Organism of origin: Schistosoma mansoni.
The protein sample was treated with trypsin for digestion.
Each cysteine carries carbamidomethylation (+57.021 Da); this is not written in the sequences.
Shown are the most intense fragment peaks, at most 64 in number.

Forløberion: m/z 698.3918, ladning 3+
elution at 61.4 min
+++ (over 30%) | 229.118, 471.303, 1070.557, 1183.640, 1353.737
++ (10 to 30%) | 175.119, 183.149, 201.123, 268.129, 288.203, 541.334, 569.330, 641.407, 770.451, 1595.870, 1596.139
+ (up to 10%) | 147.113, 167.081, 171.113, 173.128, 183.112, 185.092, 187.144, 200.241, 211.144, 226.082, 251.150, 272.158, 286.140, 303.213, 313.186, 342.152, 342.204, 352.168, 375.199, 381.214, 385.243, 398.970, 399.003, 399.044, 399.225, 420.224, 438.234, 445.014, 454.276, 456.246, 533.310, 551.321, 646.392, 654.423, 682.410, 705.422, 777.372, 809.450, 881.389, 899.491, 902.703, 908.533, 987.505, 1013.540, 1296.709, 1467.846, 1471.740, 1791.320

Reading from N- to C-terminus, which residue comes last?
The residue is arginine (R).

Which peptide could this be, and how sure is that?
* IDIPSTLGIIGNEEGLPAKR | confident

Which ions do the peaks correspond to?
167.08 internal-PS-H2O; 171.11 internal-LG; 175.12 y1+; 183.15 internal-IP-CO; 185.09 internal-PS; 201.12 a2+; 211.14 internal-IP; 229.12 b2+; 268.13 internal-PST-H2O; 272.16 internal-TLG; 286.14 internal-PST; 303.21 y2+; 342.20 b3+; 385.24 internal-TLGI; 399.23 internal-IPST; 454.28 y4-NH3+; 456.25 internal-PSTLG; 471.30 y4+; 569.33 internal-PSTLGI; 641.41 y6+; 770.45 y7+; 899.49 y8+; 1013.54 y9+; 1070.56 y10+; 1183.64 y11+; 1353.74 y13+

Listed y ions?
y1, y2, y4, y6, y7, y8, y9, y10, y11 and y13.